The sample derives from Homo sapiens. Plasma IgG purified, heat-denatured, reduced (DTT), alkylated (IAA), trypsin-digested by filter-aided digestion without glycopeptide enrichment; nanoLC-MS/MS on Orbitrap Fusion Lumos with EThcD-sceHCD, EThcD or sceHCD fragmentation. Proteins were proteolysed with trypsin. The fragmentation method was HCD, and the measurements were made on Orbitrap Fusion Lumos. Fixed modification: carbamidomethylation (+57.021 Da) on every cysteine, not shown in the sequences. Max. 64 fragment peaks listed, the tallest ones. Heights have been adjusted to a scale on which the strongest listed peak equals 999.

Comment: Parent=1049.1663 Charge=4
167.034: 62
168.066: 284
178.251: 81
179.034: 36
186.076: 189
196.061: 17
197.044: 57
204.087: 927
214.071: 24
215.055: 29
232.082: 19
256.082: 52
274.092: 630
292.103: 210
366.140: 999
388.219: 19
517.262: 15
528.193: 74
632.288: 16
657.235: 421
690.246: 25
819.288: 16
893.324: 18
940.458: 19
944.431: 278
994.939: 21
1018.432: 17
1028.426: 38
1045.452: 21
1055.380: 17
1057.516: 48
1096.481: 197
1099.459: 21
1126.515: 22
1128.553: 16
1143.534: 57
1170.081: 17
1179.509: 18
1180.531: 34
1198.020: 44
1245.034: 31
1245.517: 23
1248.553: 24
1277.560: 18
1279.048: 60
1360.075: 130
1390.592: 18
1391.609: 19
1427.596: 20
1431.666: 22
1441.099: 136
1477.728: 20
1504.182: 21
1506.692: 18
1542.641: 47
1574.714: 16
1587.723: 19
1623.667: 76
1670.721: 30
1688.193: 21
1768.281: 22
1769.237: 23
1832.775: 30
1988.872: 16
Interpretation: WN[Glycan:HexNAc4Hex5NeuAc2]NTGCQALPSQDEGPSK (high)
Calculated monoisotopic mass: 4192.6418 Da
Error: -1.4 ppm
Share of listed intensity explained: 81%
Cleavages seen: 7 of 17
Source protein: Polymeric immunoglobulin receptor (PIGR, P01833)
Location: 498-515
Protein's organism: Homo sapiens
Order taken from the database: W1-N3, T4-Q7, P10-Q12, G15-K18
Peak labels: 388.22 [y4]; 517.26 [y5]; 632.29 [y6]; 944.43 [y9]; 1057.52 [y10]; 1128.55 [y11]; 1574.71 [y15]; 1045.45 [b9]; 1028.43 [b9-NH3]; 168.07 [oxonium HexNAc-2H2O]; 186.08 [oxonium HexNAc-H2O]; 204.09 [oxonium HexNAc]; 274.09 [oxonium NeuAc-H2O]; 292.10 [oxonium NeuAc]; 366.14 [oxonium HexHexNAc]; 528.19 [oxonium Hex2HexNAc]; 657.24 [oxonium HexHexNAcNeuAc]; 994.94 [Y0(2+)]; 1096.48 [Y1(2+)]; 1198.02 [Y2(2+)]; 1279.05 [Y3(2+)]; 1360.08 [Y4(2+)]; 1441.10 [Y5(2+)]; 1988.87 [Y0]